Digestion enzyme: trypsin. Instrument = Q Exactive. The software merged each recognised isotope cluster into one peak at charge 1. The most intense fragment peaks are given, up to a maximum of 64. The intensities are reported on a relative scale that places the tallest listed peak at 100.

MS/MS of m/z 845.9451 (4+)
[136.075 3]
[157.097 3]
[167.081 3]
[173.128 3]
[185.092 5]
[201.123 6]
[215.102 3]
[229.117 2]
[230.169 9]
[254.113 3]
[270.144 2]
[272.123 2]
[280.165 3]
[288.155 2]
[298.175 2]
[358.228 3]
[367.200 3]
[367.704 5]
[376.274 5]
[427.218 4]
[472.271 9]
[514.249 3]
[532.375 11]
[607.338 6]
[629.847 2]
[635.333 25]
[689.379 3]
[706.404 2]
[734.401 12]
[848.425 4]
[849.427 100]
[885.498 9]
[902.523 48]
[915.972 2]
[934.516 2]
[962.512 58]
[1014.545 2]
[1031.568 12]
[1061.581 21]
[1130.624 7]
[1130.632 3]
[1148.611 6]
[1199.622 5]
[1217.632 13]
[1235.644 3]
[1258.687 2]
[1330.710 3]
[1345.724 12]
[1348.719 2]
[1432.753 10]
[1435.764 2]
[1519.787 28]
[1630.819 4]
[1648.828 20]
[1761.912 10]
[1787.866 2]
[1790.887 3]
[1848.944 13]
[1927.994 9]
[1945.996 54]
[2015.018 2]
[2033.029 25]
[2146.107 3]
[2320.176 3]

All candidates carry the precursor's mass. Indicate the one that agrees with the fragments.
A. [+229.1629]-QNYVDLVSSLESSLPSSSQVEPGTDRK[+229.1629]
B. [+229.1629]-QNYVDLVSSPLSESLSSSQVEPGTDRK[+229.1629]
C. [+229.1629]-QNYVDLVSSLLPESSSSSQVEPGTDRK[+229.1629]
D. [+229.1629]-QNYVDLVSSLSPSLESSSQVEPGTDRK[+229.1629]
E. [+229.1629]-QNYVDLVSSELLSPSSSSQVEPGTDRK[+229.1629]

[+229.1629]-QNYVDLVSSLSPSLESSSQVEPGTDRK[+229.1629], labeled D.

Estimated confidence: near certain
Peak assignments: 376.27 [y1] | 532.38 [y2] | 902.52 [y6] | 1031.57 [y7] | 1130.63 [y8] | 1258.69 [y9] | 629.85 [y9^2] | 1345.72 [y10] | 1432.75 [y11] | 1519.79 [y12] | 1648.83 [y13] | 1761.91 [y14] | 1848.94 [y15] | 1946.00 [y16] | 2033.03 [y17] | 2146.11 [y18] | 2320.18 [y20] | 358.23 [b1] | 472.27 [b2] | 635.33 [b3] | 734.40 [b4] | 849.43 [b5] | 962.51 [b6] | 1061.58 [b7] | 1148.61 [b8] | 1235.64 [b9] | 1348.72 [b10] | 1435.76 [b11] | 885.50 [y6-17] | 1014.55 [y7-17] | 1630.82 [y13-18] | 915.97 [y15-18^2] | 1927.99 [y16-18] | 2015.02 [y17-18] | 1217.63 [b9-18] | 1330.71 [b10-18] | 607.34 [a3] | 706.40 [a4] | 934.52 [a6] | 157.10 [internal SP-28] | 167.08 [internal SP-18] | 173.13 [internal SL-28] | 185.09 [internal SP] | 201.12 [internal SL] | 215.10 [internal VD] | 229.12 [internal DL] | 254.11 [internal SPS-18] | 270.14 [internal SSL-18] | 272.12 [internal SPS] | 280.17 [internal LSP-18] | 288.16 [internal SSL] | 298.18 [internal LSP] | 427.22 [internal PSLE] | 514.25 [internal PSLES] | 136.08 [Imm-Y] | 230.17 [whole tag]